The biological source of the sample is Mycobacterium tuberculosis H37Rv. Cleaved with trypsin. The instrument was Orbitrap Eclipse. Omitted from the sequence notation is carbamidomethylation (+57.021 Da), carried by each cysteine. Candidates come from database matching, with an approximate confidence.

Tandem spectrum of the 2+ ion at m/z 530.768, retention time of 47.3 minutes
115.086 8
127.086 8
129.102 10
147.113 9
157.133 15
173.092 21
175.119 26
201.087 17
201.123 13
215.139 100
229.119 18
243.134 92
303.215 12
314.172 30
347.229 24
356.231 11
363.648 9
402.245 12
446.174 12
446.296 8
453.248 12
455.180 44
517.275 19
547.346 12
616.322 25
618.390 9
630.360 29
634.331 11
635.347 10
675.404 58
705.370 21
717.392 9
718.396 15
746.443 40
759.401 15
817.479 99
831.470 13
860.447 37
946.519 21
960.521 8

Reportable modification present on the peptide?
No modifications to list.

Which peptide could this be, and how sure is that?
#1 AETEIDNLR, 99%

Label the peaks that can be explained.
{"175.119": "y1", "402.245": "y3", "517.275": "y4", "630.360": "y5", "759.401": "y6", "860.447": "y7", "201.087": "b2", "173.092": "a2"}
Probable co-eluting peptide: LEAAGATVTVK (2+, m/z 530.31): y1 147.113, b2 243.134, b3 314.172, y3 347.229, y4 446.296, y5 547.346, y7 675.404, y8 746.443, y9 817.479, y10 946.519